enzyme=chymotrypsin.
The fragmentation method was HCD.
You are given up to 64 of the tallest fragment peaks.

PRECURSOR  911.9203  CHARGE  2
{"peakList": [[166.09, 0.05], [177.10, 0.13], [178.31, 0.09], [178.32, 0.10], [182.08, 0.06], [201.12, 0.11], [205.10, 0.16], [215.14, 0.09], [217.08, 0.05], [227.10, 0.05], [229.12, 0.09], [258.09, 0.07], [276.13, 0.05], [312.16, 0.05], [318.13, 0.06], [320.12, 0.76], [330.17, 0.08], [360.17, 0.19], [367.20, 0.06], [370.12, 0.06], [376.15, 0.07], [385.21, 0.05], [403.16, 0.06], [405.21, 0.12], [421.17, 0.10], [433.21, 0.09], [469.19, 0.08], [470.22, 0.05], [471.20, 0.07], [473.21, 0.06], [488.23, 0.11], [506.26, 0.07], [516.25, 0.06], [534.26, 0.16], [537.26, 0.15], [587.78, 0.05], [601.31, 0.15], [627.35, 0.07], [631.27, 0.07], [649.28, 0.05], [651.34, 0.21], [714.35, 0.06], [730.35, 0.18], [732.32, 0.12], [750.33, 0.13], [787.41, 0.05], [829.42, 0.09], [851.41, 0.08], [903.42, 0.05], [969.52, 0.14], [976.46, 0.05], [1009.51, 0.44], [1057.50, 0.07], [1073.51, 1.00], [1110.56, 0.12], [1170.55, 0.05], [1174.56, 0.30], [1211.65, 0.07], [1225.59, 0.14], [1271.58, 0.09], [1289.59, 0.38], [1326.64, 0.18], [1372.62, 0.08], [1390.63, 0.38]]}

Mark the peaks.
y1 = 166.09, y3 = 360.17, y4 = 488.23, y5 = 601.31, y6 = 730.35, y7 = 829.42, y8 = 976.46, y9 = 1073.51, y9^2 = 537.26, y10 = 1174.56, y10^2 = 587.78, y11 = 1289.59, y12 = 1390.63, b2 = 205.10, b3 = 320.12, b4 = 433.21, b5 = 534.26, b6 = 649.28, b7 = 750.33, y4-H2O = 470.22, y4-NH3 = 471.20, y9-CH4SO = 1009.51, y10-CH4SO = 1110.56, y11-CH4SO = 1225.59, y11-H2O = 1271.58, y12-CH4SO = 1326.64, y12-H2O = 1372.62, b5-H2O = 516.25, b6-H2O = 631.27, b7-H2O = 732.32, a2 = 177.10, a4 = 405.21, a5 = 506.26, precursor-NH3^2 = 903.42, int(N(+0.98)L-CO) = 201.12, int(LT) = 215.14, int(TD) = 217.08, int(N(+0.98)L) = 229.12, int(N(+0.98)LT-H2O) = 312.16, int(TDT) = 318.13, int(N(+0.98)LT) = 330.17, int(PM(+15.99)VE) = 473.21, int(PM(+15.99)VEIQ) = 714.35

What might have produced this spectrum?
GFN(+0.98)LTDTPM(+15.99)VEIQHGF
Probability: 98%

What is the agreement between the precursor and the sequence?
Calculation gives m/z 911.9195, hence an error of +0.9 ppm.

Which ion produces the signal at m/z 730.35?
The peak at m/z 730.35 is y6: the last 6 residues (EIQHGF), charge 1+.